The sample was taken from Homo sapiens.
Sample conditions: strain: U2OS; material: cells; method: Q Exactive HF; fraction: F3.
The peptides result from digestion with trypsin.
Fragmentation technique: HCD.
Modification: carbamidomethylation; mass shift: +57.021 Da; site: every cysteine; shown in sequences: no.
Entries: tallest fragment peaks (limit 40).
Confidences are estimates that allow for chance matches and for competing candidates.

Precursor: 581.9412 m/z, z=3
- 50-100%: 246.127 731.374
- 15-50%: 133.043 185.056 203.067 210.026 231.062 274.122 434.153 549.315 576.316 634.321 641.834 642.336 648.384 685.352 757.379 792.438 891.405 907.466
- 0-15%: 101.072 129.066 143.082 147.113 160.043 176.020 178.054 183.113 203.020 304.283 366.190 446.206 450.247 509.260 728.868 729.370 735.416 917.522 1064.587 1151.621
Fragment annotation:
m/z 147.113: y1 +K
m/z 917.522: y8
m/z 1064.587: y9 +F
m/z 1151.621: y10 +S
m/z 576.316: y10^2+
m/z 641.834: y11^2+ +M
m/z 685.352: y12^2+ +S
m/z 728.868: y13^2+ +S
m/z 757.379: y14^2+ +G
m/z 231.062: b2 +DD
m/z 203.067: a2
m/z 642.336: y11^2+ M+1
Possible identities:
- DDGSSMSFYVRPSPAK	very strong, 99%
Error: +4.8 ppm
Share of listed intensity explained: 29%
Organism: Homo sapiens